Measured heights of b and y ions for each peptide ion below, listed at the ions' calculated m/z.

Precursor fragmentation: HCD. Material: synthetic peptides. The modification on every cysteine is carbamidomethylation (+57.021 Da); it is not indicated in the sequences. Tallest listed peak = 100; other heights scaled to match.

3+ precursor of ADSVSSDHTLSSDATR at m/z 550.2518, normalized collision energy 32
175.119	6	y1
187.071	30	b2
274.103	15	b3
276.167	2	y2
347.204	17	y3
462.231	5	y4
494.246	17	y9 2+
549.263	11	y5
550.746	2	b11 2+
551.760	6	y10 2+
595.276	15	y11 2+
636.295	36	y6
638.792	100	y12 2+
688.326	22	y13 2+
731.842	60	y14 2+
749.379	30	y7
789.356	17	y15 2+
850.427	32	y8
987.485	7	y9
1102.512	3	y10
1189.544	2	y11
1276.576	4	y12

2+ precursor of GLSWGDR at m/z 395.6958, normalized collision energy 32
171.113	25	b2
175.119	35	y1
258.145	4	b3
290.146	1	y2
347.167	56	y3
533.247	40	y4
620.279	100	y5

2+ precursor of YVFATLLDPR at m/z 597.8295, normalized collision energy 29
175.119	2	y1
263.139	32	b2
272.172	100	y2
387.199	2	y3
410.207	11	b3
466.764	1	y8 2+
481.245	3	b4
500.283	7	y4
582.292	2	b5
613.367	9	y5
695.376	2	b6
714.414	23	y6
785.452	22	y7
932.520	62	y8
1031.588	3	y9